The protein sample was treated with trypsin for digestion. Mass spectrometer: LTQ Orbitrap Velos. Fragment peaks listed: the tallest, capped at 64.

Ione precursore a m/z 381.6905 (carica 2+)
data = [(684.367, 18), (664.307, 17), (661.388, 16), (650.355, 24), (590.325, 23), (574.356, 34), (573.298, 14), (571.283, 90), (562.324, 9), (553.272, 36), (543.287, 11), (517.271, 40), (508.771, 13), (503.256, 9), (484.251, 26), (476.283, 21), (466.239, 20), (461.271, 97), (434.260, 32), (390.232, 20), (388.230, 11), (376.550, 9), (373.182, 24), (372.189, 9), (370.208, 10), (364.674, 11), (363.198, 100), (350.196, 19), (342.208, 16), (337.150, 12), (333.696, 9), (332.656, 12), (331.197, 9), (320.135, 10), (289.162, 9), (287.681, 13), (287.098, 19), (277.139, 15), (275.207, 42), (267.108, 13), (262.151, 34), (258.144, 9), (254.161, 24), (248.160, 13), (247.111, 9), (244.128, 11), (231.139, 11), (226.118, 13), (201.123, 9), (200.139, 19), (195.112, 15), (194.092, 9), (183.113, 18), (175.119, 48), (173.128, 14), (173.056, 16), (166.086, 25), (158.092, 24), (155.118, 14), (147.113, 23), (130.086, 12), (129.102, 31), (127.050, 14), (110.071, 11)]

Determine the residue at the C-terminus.
Arginine [R].

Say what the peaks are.
175.119: y(1)
262.151: y(2)
363.198: y(3)
476.283: y(4)
590.325: y(5)
173.056: b(2)
287.098: b(3)
158.092: y(1)-17
573.298: y(5)-17

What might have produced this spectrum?
  GDNITSR, 95%